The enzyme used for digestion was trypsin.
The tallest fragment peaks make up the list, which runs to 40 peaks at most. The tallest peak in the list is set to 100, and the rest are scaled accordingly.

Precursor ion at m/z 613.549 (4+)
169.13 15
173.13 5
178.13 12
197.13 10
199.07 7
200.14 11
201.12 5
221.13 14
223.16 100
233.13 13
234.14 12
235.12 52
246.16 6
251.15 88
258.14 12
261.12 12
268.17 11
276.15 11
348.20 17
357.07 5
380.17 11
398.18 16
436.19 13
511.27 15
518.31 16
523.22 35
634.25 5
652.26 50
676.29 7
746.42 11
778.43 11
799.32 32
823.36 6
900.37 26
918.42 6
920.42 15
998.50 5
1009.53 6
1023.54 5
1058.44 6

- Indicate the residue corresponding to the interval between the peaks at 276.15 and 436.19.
  The separation is 160.04, consistent with cysteine (C) with carbamidomethylation at residue mass 160.03.

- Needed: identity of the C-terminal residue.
  K (lysine).

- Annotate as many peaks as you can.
  233.13: a2 | 258.14: y2-H2O | 261.12: b2 | 268.17: PVA internal | 276.15: y2 | 348.20: PHI internal | 380.17: b3-H2O | 398.18: b3 | 436.19: y3 | 511.27: b4 | 518.31: PVALH internal | 523.22: y4 | 634.25: y5-H2O | 652.26: y5 | 778.43: b7 | 799.32: y6 | 900.37: y7 | 1058.44: y9

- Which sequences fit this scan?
  YPHIPVALHLDHGTTFESC[Carbamidomethyl]EK
Probability: 0.99

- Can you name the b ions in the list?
  b2, b3, b4 and b7.

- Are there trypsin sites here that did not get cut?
  None were missed.

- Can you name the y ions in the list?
  y2, y3, y4, y5, y6, y7 and y9.